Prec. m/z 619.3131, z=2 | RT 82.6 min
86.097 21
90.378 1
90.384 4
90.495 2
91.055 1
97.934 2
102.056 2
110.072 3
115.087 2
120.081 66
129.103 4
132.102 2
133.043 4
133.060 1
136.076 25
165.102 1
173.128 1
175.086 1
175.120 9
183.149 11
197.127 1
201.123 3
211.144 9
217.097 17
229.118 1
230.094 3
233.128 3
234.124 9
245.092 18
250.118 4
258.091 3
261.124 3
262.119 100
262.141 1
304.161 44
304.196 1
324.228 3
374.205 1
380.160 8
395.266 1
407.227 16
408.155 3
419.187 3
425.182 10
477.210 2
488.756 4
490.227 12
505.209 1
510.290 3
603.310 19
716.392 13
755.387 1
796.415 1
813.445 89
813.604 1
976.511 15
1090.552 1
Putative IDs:
#1 FNYPIIADER	99%
Formula: C57H84N14O17; Monoisotopic mass: 1236.6139 Da; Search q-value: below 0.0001; From protein: Thioredoxin domain-containing protein (NEMVEDRAFT_v1g234225, A7RMT9); Taxon: Nematostella vectensis; Observed mass: 1236.612 Da; Order not shown by the fragments: none
Peaks accounted for:
m/z 86.097: Imm-L/I
m/z 102.056: Imm-E
m/z 120.081: Imm-F
m/z 136.076: Imm-Y
m/z 175.120: y(1)
m/z 183.149: internal PI-CO
m/z 211.144: internal PI
m/z 233.128: internal YP-CO
m/z 234.124: a(2)
m/z 245.092: b(2)-NH3
m/z 261.124: internal YP
m/z 262.119: b(2)
m/z 304.161: y(2)
m/z 324.228: internal PII
m/z 374.205: internal YPI
m/z 395.266: internal PIIA
m/z 407.227: y(7)(2+)
m/z 408.155: b(3)-NH3
m/z 419.187: y(3)
m/z 425.182: b(3)
m/z 488.756: y(8)(2+)
m/z 490.227: y(4)
m/z 505.209: b(4)-NH3
m/z 510.290: internal PIIAD
m/z 603.310: y(5)
m/z 716.392: y(6)
m/z 796.415: y(7)-NH3
m/z 813.445: y(7)
m/z 976.511: y(8)
m/z 1090.552: y(9)

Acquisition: The sample was prepared from Nematostella vectensis. Digestion: trypsin. MS instrument: Q Exactive | fragmentation: HCD.